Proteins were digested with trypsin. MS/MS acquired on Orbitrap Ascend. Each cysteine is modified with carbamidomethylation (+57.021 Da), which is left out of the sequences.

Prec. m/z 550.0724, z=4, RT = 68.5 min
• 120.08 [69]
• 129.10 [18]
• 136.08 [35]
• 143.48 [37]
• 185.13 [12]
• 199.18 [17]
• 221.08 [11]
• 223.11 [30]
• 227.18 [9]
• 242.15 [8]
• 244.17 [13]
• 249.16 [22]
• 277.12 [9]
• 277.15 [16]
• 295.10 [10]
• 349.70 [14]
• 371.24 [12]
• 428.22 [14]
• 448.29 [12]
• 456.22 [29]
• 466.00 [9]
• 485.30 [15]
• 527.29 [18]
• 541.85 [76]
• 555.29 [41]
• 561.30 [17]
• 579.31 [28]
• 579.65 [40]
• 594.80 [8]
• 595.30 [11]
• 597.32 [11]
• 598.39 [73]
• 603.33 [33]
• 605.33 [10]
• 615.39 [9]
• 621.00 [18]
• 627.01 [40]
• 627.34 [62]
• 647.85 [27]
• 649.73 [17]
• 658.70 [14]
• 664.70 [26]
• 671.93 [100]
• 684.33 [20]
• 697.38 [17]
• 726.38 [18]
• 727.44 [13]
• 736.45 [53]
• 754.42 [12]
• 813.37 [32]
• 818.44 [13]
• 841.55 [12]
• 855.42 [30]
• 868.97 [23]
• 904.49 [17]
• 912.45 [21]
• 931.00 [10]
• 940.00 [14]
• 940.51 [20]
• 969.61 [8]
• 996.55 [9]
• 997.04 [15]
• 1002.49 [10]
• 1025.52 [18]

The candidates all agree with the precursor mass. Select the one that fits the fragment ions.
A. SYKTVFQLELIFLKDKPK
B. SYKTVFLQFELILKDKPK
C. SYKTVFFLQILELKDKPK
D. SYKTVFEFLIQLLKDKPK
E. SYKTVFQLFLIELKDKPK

Selected: D, SYKTVFEFLIQLLKDKPK.

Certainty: 0.99
Fragment matches:
* 671.93 = y11 2+
* 541.85 = y9 2+
* 598.39 = y10 2+
* 120.08 = imm F
* 736.45 = y12 2+
* 136.08 = imm Y
* 855.42 = b7
* 223.11 = a2
* 579.31 = b5
* 726.38 = b6
* 129.10 = y1-H2O
* 199.18 = int(LI-CO)
* 649.73 = y16 3+
* 561.30 = b5-H2O
* 485.30 = y8 2+
* 428.22 = b7 2+
* 727.44 = y12-H2O 2+
* 244.17 = y2
* 841.55 = y7
* 448.29 = y11 3+
* 1002.49 = b8
* 277.12 = int(FE)
* 615.39 = y5
* 227.18 = int(LI)
* 242.15 = int(IQ)
* 969.61 = y8